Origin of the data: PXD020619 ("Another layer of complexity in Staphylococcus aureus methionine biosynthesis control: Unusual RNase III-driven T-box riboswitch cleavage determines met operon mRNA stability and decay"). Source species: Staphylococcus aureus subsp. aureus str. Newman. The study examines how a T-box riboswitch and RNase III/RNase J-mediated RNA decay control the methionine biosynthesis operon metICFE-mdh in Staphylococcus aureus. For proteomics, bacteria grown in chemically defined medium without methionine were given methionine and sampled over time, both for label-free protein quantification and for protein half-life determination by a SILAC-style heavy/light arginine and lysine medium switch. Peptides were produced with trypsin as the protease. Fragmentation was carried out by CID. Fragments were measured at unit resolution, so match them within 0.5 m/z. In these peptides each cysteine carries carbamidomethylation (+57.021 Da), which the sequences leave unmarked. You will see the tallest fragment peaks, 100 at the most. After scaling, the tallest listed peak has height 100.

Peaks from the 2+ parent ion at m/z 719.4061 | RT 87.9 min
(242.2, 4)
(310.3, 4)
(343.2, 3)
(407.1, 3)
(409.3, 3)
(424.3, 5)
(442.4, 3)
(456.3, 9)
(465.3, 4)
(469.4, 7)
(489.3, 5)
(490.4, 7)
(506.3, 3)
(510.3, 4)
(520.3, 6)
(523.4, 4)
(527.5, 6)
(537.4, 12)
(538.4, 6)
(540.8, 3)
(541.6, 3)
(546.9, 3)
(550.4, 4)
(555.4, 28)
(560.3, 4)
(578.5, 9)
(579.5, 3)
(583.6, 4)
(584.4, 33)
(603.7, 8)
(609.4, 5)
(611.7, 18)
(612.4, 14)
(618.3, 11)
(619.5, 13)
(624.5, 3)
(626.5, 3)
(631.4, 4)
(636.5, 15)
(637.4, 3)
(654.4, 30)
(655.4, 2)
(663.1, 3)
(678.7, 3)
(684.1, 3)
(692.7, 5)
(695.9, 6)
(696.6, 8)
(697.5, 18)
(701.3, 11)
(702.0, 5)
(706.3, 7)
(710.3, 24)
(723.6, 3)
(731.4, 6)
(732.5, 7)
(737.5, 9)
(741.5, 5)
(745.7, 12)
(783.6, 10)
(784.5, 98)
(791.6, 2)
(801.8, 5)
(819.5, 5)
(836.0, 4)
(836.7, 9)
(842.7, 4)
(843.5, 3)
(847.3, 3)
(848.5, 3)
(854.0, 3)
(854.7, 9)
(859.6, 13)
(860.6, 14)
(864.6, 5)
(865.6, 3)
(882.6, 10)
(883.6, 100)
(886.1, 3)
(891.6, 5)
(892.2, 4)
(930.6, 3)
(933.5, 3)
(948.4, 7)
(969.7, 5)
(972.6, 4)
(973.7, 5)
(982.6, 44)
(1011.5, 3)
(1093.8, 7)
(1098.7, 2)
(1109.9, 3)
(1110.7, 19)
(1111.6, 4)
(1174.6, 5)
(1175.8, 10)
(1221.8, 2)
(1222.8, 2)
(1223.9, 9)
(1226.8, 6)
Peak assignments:
- 310.3: b3-H2O
- 456.3: b4
- 469.4: y4
- 527.5: a5
- 537.4: b5-H2O
- 555.4: b5
- 584.4: y5
- 612.4: y11^2+
- 626.5: a6
- 636.5: b6-H2O
- 654.4: b6
- 655.4: b6 13C
- 697.5: y6
- 710.3: precursor-H2O^2+
- 723.6: b7-H2O
- 741.5: b7
- 784.5: y7
- 854.7: b8
- 883.6: y8
- 969.7: b9
- 982.6: y9
- 1098.7: b10
- 1110.7: y10
- 1111.6: y10 13C
- 1223.9: y11
- 1226.8: b11
Best hit: LTLQVVSIDEQGK(+8.01)
Match confidence: 0.99
Modified residues: a heavy SILAC label on K13 | Molecular formula: C56[13C]6H108N14[15N]2O22 | Mass error: +0.7 ppm | Intensity explained: 56% | Cleavages seen: 10 of 12 | Protein match: Uncharacterized protein (NWMN_1746, A0A0H3KHB9) | Residues: 111-123 | Species: Staphylococcus aureus | Order not shown by the fragments: L1-T2, G12-K13